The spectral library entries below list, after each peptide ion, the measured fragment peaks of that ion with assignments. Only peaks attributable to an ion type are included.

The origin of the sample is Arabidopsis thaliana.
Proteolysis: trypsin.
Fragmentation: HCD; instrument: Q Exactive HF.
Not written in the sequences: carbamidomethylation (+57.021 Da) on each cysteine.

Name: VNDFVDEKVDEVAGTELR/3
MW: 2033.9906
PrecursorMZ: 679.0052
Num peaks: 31
102.056 32 immonium E
120.081 36 immonium F
175.119 30 y_1+
197.092 20 b_2-NH3+
214.118 32 b_2+
215.139 43 internal EL-CO
225.124 25 internal EL-H2O
230.077 17 internal ND
243.134 18 internal EL
263.102 20 internal DF
288.203 23 y_2+
329.145 54 b_3+
344.146 9 internal VDE
377.145 11 internal NDF
459.188 9 b_4-NH3+
476.213 22 b_4+
575.317 71 y_5+
600.321 8 y_11-NH3++
608.827 8 y_11++
646.352 100 y_6+
673.341 9 y_12++
730.859 34 b_13++
745.420 20 y_7+
780.404 36 y_14++
853.933 20 y_15++
874.464 9 y_8+
902.935 8 y_16-NH3++
911.452 48 y_16++
968.463 23 y_17++
989.493 37 y_9+
1088.562 20 y_10+
Posterior probability: 0.99

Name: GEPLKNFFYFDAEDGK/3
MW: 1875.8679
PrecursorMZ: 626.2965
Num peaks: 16
120.081 100 immonium F
129.103 52 y_1-H2O+
136.076 76 immonium Y
147.112 8 y_1+
159.077 42 a_2+
187.071 29 b_2+
204.135 10 y_2+
319.163 7 y_3+
448.204 8 y_4+
519.241 24 y_5+
634.270 53 y_6+
740.836 7 y_12++
781.326 56 y_7+
786.417 10 b_7+
845.899 10 y_14++
944.398 29 y_8+
Posterior probability: 0.99